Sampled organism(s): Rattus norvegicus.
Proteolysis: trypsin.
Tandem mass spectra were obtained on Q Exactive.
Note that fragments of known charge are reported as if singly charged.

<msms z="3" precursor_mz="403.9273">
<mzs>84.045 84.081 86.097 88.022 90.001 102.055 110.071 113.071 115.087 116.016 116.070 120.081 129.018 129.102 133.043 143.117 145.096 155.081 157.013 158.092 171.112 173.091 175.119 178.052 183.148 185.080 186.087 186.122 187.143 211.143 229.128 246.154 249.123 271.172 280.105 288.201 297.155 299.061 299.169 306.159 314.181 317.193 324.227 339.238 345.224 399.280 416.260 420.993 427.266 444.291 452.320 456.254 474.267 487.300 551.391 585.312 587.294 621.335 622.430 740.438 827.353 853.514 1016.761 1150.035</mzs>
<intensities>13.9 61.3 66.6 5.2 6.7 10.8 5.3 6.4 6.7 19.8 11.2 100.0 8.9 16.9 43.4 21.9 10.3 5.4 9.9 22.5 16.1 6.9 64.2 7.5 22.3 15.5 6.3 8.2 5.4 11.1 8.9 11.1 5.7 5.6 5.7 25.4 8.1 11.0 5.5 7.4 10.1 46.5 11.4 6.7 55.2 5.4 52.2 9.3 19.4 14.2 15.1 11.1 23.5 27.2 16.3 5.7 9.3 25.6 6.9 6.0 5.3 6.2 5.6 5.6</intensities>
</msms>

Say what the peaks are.
175.119 -> y1, 246.154 -> y2, 317.193 -> y3, 416.260 -> y4, 487.300 -> y5, 339.238 -> b3, 452.320 -> b4, 551.391 -> b5, 622.430 -> b6, 158.092 -> y1-NH3, 229.128 -> y2-NH3, 740.438 -> y8-H2O, 427.266 -> y9-H2O^2, 324.227 -> PIL internal, 84.081 -> imm K-NH3, 86.097 -> imm L/I

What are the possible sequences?
KPILVATAVAAR
How sure: 0.99

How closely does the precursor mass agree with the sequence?
From the calculated m/z, 403.9274, an error of -0.3 ppm follows.

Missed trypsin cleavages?
Missed cleavages: none.

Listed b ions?
b3, b4, b5 and b6.

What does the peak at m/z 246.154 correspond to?
m/z 246.154: y2, the last 2 residues (AR), charge 1+.